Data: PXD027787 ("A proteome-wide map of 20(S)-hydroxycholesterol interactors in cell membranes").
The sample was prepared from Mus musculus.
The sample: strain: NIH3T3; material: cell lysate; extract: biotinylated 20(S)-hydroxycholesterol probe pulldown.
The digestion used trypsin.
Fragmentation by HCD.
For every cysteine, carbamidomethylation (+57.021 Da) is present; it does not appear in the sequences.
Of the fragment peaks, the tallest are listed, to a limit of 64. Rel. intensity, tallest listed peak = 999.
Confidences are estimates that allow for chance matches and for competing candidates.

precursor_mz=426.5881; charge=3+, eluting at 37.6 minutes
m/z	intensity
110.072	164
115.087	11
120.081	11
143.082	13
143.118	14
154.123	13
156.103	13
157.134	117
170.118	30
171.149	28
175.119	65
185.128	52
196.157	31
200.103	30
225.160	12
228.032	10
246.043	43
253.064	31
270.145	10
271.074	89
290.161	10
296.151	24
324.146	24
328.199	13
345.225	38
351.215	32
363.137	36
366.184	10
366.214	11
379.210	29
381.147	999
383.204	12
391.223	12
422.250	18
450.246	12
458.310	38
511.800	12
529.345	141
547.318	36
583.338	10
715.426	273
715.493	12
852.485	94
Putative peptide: LAAGLHWALGLR (99%)
PTMs: none
Elemental formula: C60H96N18O13
Calculated monoisotopic mass: 1276.7404 Da
Precursor mass error: +1.6 ppm
Intensity explained: 41%
Source protein: Protein C-mannosyl-transferase DPY19L1 (Dpy19l1, A6X919)
Taxon: Mus musculus
Measured neutral mass: 1276.742 Da
Order not fixed by the main ion series: L1-A2, G4-L5, G10-L11
Peaks accounted for: 175.12 y1 | 345.23 y3 | 458.31 y4 | 529.35 y5 | 715.43 y6 | 852.49 y7 | 511.80 y9^2 | 547.32 y10^2 | 185.13 b2 | 328.20 y3-NH3 | 157.13 a2 | 200.10 AAG internal | 379.21 AGLH internal | 110.07 H immonium